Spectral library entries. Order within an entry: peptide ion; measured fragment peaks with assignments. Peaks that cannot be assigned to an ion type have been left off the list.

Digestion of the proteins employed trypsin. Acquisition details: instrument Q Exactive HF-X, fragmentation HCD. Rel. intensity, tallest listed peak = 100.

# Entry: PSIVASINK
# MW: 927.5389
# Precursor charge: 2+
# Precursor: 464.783
831.504(95) y8
814.485(5) y8-NH3
813.492(6) y8-H2O
744.471(59) y7
650.395(4) b7-H2O
631.385(85) y6
613.375(3) y6-H2O
555.321(6) b6
537.311(7) b6-H2O
532.316(68) y5
515.290(3) y5-NH3
514.303(3) y5-H2O
461.278(31) y4
455.778(3) precursor-H2O++
397.250(14) b4
386.208(5) int. ASIN
374.245(16) y3
371.234(10) int. SIVA
369.257(12) a4
300.196(8) int. SIV
298.180(44) b3
280.169(44) b3-H2O
270.184(4) a3
261.159(59) y2
258.148(6) y5-NH3++
244.132(13) y2-NH3
243.149(6) y2-H2O
228.138(4) int. IN
213.163(7) int. IV
201.126(10) int. SI
185.167(10) int. IV-CO
185.095(100) b2
173.131(9) int. SI-CO
171.115(3) int. VA
167.084(37) b2-H2O
157.099(62) a2
147.115(22) y1
130.088(12) y1-NH3
129.104(40) y1-H2O
How sure: 0.99

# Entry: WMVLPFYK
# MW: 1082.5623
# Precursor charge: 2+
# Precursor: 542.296
897.504(32) y7
766.460(45) y6
667.392(28) y5
554.304(100) y4
533.785(14) precursor-NH3++
457.251(7) y3
417.201(7) b3
408.197(14) int. PFY
318.131(22) b2
310.180(34) y2
290.136(40) a2
159.094(76) immonium W
147.115(22) y1
136.078(13) immonium Y
130.088(9) y1-NH3
129.104(15) y1-H2O
120.083(15) immonium F
How sure: 0.99

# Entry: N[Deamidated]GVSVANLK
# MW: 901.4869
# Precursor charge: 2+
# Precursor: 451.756
730.450(4) y7
631.386(100) y6
544.352(18) y5
445.282(34) y4
428.256(4) y4-NH3
374.244(11) y3
357.218(5) y3-NH3
341.151(10) b4-H2O
272.129(12) b3
260.200(18) y2
244.133(20) a3
173.058(24) b2
147.115(12) y1
145.063(10) a2
130.088(5) y1-NH3
129.104(19) y1-H2O
How sure: 0.95

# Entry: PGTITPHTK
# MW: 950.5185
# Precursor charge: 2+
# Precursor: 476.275
854.485(63) y8
836.475(22) y8-H2O
797.463(25) y7
779.457(6) y7-H2O
696.412(19) y6
583.329(31) y5
565.320(10) y5-H2O
482.279(67) y4
467.268(38) precursor-H2O++
464.268(19) y4-H2O
452.258(15) b5-H2O
418.745(9) y8-H2O++
390.229(14) y7-H2O++
385.226(27) y3
369.219(7) b4
367.214(11) y3-H2O
352.695(8) b7++
351.208(10) b4-H2O
341.222(12) a4
336.171(9) int. TPH
256.133(40) b3
248.164(26) y2
239.118(6) int. HT
238.122(16) b3-H2O
235.122(27) int. PH
230.153(7) y2-H2O
155.084(59) b2
147.115(50) y1
130.088(33) y1-NH3
129.104(100) y1-H2O
127.089(21) a2
110.073(11) immonium H
How sure: 0.99